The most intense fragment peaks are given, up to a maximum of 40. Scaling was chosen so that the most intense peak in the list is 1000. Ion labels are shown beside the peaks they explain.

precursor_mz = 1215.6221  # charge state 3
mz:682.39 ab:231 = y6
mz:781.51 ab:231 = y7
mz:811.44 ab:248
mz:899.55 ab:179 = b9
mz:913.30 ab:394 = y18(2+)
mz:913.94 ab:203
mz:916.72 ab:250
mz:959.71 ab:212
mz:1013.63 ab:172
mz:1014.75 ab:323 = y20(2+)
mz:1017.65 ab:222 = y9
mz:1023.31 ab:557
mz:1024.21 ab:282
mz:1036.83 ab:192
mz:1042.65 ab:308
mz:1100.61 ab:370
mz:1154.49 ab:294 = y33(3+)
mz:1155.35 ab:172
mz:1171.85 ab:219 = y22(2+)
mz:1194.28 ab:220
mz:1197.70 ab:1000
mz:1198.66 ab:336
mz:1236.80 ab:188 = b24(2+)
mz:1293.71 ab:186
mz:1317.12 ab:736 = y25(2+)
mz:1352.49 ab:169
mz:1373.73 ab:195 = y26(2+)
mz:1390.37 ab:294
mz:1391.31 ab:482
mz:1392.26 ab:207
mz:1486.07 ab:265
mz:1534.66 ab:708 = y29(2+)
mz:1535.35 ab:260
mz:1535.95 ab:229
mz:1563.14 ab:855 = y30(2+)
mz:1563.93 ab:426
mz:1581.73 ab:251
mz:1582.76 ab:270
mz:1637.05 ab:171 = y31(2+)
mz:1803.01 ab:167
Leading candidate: AITSFGPPQLGFSWQTTPALGGQQ(deam)GVHVVSGHEPR
Confidence in the match: 30%
Next best: AITSFGPPQLGFSWQTTPALGGQ(deam)QGVHVVSGHEPR (30%); AITSFGPPQLGFSWQ(deam)TTPALGGQQGVHVVSGHEPR (20%)
These differ only in where the modification sits.
Neutral mass: 3643.844 Da

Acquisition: The biological source of the sample is Cutibacterium granulosum DSM 20700. Digested with trypsin. Measured on Orbitrap Fusion Lumos (CID). Expect fragment mass errors of up to 0.5 m/z.